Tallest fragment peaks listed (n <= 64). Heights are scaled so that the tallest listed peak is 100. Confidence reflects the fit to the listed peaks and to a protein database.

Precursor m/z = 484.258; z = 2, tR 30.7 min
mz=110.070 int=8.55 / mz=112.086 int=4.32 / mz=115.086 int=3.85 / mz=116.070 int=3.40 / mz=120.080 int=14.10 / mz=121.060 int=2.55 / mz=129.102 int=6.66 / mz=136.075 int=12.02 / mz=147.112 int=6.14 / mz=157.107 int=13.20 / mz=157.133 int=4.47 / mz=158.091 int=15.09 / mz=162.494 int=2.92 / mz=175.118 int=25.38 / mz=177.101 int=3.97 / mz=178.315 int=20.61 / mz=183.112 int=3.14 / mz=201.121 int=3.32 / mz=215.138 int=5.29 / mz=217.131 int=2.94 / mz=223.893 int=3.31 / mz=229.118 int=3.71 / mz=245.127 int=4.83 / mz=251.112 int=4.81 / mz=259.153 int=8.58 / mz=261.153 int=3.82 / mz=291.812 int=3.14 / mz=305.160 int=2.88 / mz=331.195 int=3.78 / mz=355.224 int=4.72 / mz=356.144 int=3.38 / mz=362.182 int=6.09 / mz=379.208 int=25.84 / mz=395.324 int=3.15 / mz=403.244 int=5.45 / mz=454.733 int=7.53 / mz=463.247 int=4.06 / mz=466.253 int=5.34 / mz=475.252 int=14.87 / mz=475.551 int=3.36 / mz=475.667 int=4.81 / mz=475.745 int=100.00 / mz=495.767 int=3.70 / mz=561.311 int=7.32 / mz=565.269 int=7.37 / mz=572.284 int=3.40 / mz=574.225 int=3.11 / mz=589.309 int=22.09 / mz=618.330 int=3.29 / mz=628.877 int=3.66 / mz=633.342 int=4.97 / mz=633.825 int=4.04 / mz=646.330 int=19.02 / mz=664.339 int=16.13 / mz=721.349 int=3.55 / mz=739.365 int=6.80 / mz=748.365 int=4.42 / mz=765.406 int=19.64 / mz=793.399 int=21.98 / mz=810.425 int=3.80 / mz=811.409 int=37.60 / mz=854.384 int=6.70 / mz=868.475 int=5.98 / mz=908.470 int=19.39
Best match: RFVGEGFR
Confidence: 0.99
Could also be: none
Calculated mass: 966.5035 Da
Share of listed intensity explained: 62%
Cleavages seen: 6 of 7
Measured neutral mass: 966.501 Da
Annotated peaks: parent-NH3++ at 475.745; y7+ at 811.409; y3+ at 379.208; y1+ at 175.118; b5+ at 589.309; b7+ at 793.399; a7+ at 765.406; b6+ at 646.330; y6+ at 664.339; y1-NH3+ at 158.091; parent-H2O++ at 475.252; imm. F at 120.080; y1-H2O+ at 157.107; y5+ at 565.269; a5+ at 561.311; y3-NH3+ at 362.182; b3+ at 403.244; imm. R-NH3 at 112.086; b5-NH3+ at 572.284; a6+ at 618.330; y2-NH3+ at 305.160

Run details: Species in the dataset: Yarrowia lipolytica and Rhodotorula toruloides. Conditions of this sample: strain: IFO0880; material: cells; method: label-free data-dependent acquisition, Orbitrap Fusion Lumos. Protease: trypsin. Fragmentation used: HCD.